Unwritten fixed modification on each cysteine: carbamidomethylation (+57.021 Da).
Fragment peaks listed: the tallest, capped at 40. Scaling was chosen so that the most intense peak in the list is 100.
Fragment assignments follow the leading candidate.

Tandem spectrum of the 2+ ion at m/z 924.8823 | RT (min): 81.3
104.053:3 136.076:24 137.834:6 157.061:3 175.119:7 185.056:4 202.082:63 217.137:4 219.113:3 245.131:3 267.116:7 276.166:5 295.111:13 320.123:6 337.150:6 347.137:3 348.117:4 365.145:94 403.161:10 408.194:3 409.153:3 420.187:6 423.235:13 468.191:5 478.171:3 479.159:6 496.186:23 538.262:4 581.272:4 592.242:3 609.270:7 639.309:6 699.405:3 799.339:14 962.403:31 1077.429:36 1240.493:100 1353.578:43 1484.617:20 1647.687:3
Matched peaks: 175.119 y1, 276.166 y2, 423.235 y3, 538.262 y4, 639.309 y5, 799.339 y6, 962.403 y7, 1077.429 y8, 1240.493 y9, 1353.578 y10, 1484.617 y11, 1647.687 y12, 202.082 b2, 365.145 b3, 496.186 b4, 609.270 b5, 185.056 b2-NH3, 347.137 b3-H2O, 348.117 b3-NH3, 478.171 b4-H2O, 479.159 b4-NH3, 592.242 b5-NH3, 337.150 a3, 468.191 a4, 581.272 a5, 217.137 MI-CO internal, 245.131 MI internal, 267.116 YM-CO internal, 295.111 YM internal, 408.194 YMI internal, 409.153 NYM internal, 104.053 M immonium, 136.076 Y immonium
Best hit: SNYMIYDYCTDFTR
Assignment confidence: 0.99
Chemical formula: C81H113N19O27S2
Theoretical neutral mass: 1847.7495 Da
Mass error: +0.3 ppm
Intensity explained: 94%
Backbone bonds with an ion: 12 of 13
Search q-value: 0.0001
Observed mass: 1847.750 Da

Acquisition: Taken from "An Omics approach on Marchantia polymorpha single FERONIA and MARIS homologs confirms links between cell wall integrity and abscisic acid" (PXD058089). The analysed material came from Marchantia polymorpha. Recorded for this sample: run type: fraction series; material: thallus with rhizoids; pooled conditions: Tak-1, Tak-2, Mpfer-1, Mpmri-1; extract: strong cation exchange fractionation; fraction: SCX fraction 7. The peptides come from proteins digested with trypsin. Spectra were acquired by HCD fragmentation; the instrument was Q Exactive Plus.